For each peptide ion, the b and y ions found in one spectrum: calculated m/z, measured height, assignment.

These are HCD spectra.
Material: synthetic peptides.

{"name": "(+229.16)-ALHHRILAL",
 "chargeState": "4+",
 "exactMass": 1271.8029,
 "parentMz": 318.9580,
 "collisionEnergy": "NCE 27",
 "masses": [132.102, 203.139, 276.179, 282.175, 301.207, 319.870, 344.708, 357.564, 381.243, 414.291, 422.759, 479.301, 535.843, 551.350],
 "heights": [160, 20, 130, 729, 150, 569, 20, 829, 230, 440, 999, 609, 709, 180],
 "annotation": ["y1", "y2", "b3(2+)", "b5(3+)", "b1", "b6(3+)", "b4(2+)", "b7(3+)", "b8(3+)", "b2", "b5(2+)", "b6(2+)", "b7(2+)", "b3"]}

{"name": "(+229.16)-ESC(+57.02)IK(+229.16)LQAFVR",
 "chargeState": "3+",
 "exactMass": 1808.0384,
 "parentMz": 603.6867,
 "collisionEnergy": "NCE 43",
 "masses": [175.119, 274.187, 359.213, 421.256, 446.245, 492.293, 538.812, 545.850, 595.354, 602.392, 606.275, 620.352, 659.384, 682.408, 694.902, 719.360, 725.924, 733.436, 768.436, 817.971, 1090.693, 1203.777],
 "heights": [999, 110, 310, 80, 160, 140, 649, 40, 280, 20, 340, 110, 539, 30, 260, 130, 140, 130, 60, 90, 30, 10],
 "annotation": ["y1", "y2", "b1", "y3", "b2", "y4", "b5(2+)", "y7(2+)", "b6(2+)", "y8(2+)", "b3", "y5", "b7(2+)", "y9(2+)", "b8(2+)", "b4", "y10(2+)", "y6", "b9(2+)", "b10(2+)", "y7", "y8"]}

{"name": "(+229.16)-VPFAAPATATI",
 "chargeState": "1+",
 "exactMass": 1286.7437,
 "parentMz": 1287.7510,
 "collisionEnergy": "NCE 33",
 "masses": [233.150, 329.239, 405.234, 426.291, 573.324, 644.397, 715.434, 812.487, 883.524, 959.520, 984.572, 1055.609, 1156.656],
 "heights": [30, 999, 20, 50, 430, 689, 899, 40, 110, 160, 120, 80, 60],
 "annotation": ["y2", "b1", "y4", "b2", "y6", "b4", "b5", "b6", "b7", "y10", "b8", "b9", "b10"]}

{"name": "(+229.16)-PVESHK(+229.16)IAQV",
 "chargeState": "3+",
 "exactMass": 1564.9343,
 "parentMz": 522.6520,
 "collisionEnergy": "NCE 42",
 "masses": [118.086, 246.145, 390.216, 426.291, 555.334, 568.845, 642.366, 660.906, 779.425, 787.524],
 "heights": [50, 40, 430, 280, 779, 330, 999, 50, 50, 30],
 "annotation": ["y1", "y2", "b5(2+)", "b2", "b3", "b6(2+)", "b4", "b8(2+)", "b5", "y5"]}

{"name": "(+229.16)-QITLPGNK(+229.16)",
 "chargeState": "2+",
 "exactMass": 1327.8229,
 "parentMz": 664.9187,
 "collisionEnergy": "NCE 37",
 "masses": [322.700, 358.229, 376.276, 471.313, 490.319, 547.340, 572.361, 644.393, 685.445, 757.477, 839.519, 858.525, 953.562, 971.609],
 "heights": [10, 450, 100, 230, 40, 60, 420, 999, 300, 140, 10, 160, 20, 120],
 "annotation": ["y4(2+)", "b1", "y1", "b2", "y2", "y3", "b3", "y4", "b4", "y5", "b6", "y6", "b7", "y7"]}

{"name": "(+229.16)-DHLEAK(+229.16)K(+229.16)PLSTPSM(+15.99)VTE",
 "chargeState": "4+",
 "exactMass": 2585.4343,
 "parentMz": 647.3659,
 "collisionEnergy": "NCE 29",
 "masses": [148.060, 249.108, 345.197, 348.177, 482.256, 503.983, 574.029, 576.843, 595.340, 603.040, 636.722, 669.073, 698.084, 724.383, 747.096, 748.089, 755.471, 780.118, 813.801, 904.056, 954.580, 1120.140],
 "heights": [300, 559, 70, 20, 30, 70, 60, 20, 40, 90, 420, 10, 529, 30, 999, 140, 50, 340, 70, 20, 20, 10],
 "annotation": ["y1", "y2", "b1", "y3", "b2", "b7(3+)", "b9(3+)", "b6(2+)", "b3", "b10(3+)", "b11(3+)", "b12(3+)", "b13(3+)", "b4", "b14(3+)", "y16(3+)", "b7(2+)", "b15(3+)", "b16(3+)", "b10(2+)", "b11(2+)", "b14(2+)"]}

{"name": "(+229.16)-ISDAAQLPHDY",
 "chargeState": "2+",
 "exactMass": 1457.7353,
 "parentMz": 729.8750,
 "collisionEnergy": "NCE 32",
 "masses": [343.254, 430.286, 434.167, 531.220, 545.313, 581.825, 616.350, 639.338, 644.304, 687.387, 815.446, 914.437, 928.530, 1116.496],
 "heights": [50, 20, 160, 390, 180, 70, 210, 120, 30, 300, 999, 10, 669, 10],
 "annotation": ["b1", "b2", "y3", "y4", "b3", "b9(2+)", "b4", "b10(2+)", "y5", "b5", "b6", "y8", "b7", "y10"]}

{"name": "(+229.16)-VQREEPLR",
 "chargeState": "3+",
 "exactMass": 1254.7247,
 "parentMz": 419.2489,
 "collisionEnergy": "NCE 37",
 "masses": [175.119, 193.132, 288.203, 307.203, 329.239, 371.724, 385.256, 436.245, 457.297, 464.254, 484.772, 514.298, 541.314, 643.341],
 "heights": [999, 60, 110, 210, 500, 190, 989, 899, 280, 130, 490, 260, 140, 280],
 "annotation": ["y1", "y3(2+)", "y2", "b3(2+)", "b1", "b4(2+)", "y3", "b5(2+)", "b2", "y7(2+)", "b6(2+)", "y4", "b7(2+)", "y5"]}

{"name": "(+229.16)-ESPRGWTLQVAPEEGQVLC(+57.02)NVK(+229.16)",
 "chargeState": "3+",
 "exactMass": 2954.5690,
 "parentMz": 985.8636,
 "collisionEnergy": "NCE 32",
 "masses": [359.213, 375.212, 376.276, 446.245, 475.344, 578.819, 589.387, 642.849, 692.383, 699.399, 727.901, 749.418, 751.398, 786.916, 840.949, 862.502, 905.470, 933.981, 942.500, 961.570, 998.010, 1047.545, 1089.629, 1104.087, 1146.650, 1156.631, 1241.123, 1275.693, 1284.690, 1383.758, 1454.795, 1501.788, 1572.825],
 "heights": [75, 25, 425, 50, 125, 50, 225, 500, 549, 25, 999, 400, 300, 75, 125, 425, 175, 75, 50, 175, 250, 175, 25, 75, 100, 25, 25, 50, 50, 50, 125, 125, 25],
 "annotation": ["b1", "y4(2+)", "y1", "b2", "y2", "b8(2+)", "y3", "b9(2+)", "b10(2+)", "b4", "b11(2+)", "y4", "y11(2+)", "y12(2+)", "b13(2+)", "y5", "b14(2+)", "b15(2+)", "b6", "y6", "b16(2+)", "b17(2+)", "y7", "b18(2+)", "y8", "b8", "b20(2+)", "y9", "b9", "b10", "b11", "y11", "y12"]}

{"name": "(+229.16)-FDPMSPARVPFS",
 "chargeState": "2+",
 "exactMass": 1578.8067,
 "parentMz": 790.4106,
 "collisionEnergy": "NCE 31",
 "masses": [350.171, 377.239, 449.239, 492.266, 566.295, 615.829, 664.355, 720.359, 737.889, 773.430, 807.391, 860.462, 1088.556, 1203.583],
 "heights": [80, 100, 10, 999, 160, 80, 10, 30, 70, 50, 70, 20, 529, 40],
 "annotation": ["y3", "b1", "y4", "b2", "b8(2+)", "b9(2+)", "b10(2+)", "b4", "b11(2+)", "y7", "b5", "y8", "y10", "y11"]}

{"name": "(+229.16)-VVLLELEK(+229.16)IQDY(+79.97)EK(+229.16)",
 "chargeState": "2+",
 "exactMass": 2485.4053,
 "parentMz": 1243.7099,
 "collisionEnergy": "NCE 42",
 "masses": [329.239, 376.276, 428.307, 505.318, 541.391, 654.475, 748.348, 783.518, 863.375, 870.040, 896.602, 1025.644, 1104.518, 1382.902],
 "heights": [999, 410, 949, 90, 819, 370, 240, 500, 70, 80, 170, 160, 70, 50],
 "annotation": ["b1", "y1", "b2", "y2", "b3", "b4", "y3", "b5", "y4", "b11(2+)", "b6", "b7", "y6", "b8"]}